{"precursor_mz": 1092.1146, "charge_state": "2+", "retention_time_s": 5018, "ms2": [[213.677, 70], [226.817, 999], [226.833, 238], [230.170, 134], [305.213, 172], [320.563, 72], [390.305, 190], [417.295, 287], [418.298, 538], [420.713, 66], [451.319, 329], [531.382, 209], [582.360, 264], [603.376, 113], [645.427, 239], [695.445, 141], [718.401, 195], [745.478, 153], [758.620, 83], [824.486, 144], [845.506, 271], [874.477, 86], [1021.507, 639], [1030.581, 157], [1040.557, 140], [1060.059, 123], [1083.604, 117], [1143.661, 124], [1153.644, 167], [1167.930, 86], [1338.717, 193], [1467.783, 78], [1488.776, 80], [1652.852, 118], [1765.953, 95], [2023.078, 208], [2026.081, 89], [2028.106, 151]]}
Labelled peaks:
intact tag	305.213
a1	390.305
b1	418.298
y1	451.319
b2	531.382
y2	582.360
b3	645.427
y3	695.445
y4	824.486
b5	845.506
y13-H2O^2	874.477
b7	1030.581
y6	1040.557
parent-NH3^2	1083.604
b8	1143.661
y7	1153.644
y9	1338.717
y10	1467.783
b11	1488.776
y12	1652.852
y13	1765.953
Candidates:
* [+304.2071]-IINAEGQLTDELMK[+304.2071]: firm
Modified residues: a TMTpro tag on the N-terminus and a TMTpro tag on K14; Chemical formula: C83[13C]14H165N19[15N]4O30S; Calculated monoisotopic mass: 2182.2165 Da; Explained intensity: 51%; Backbone bonds with an ion: 11 of 13; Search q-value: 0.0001; Precursor neutral mass: 2182.215 Da

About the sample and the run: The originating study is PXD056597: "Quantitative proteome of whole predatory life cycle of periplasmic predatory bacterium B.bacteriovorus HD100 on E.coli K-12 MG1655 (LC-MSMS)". Sample from Bdellovibrio bacteriovorus HD100. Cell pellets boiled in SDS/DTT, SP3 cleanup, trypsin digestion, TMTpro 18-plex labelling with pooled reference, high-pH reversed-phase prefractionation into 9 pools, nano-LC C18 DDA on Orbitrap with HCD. Recorded for this sample: strain: HD100 and K-12 MG1655; material: cell pellet; genotype: wild type; medium: Ca/HEPES buffer. Cleavage enzyme: trypsin. The mass spectrometer used for acquisition was Orbitrap Fusion Lumos.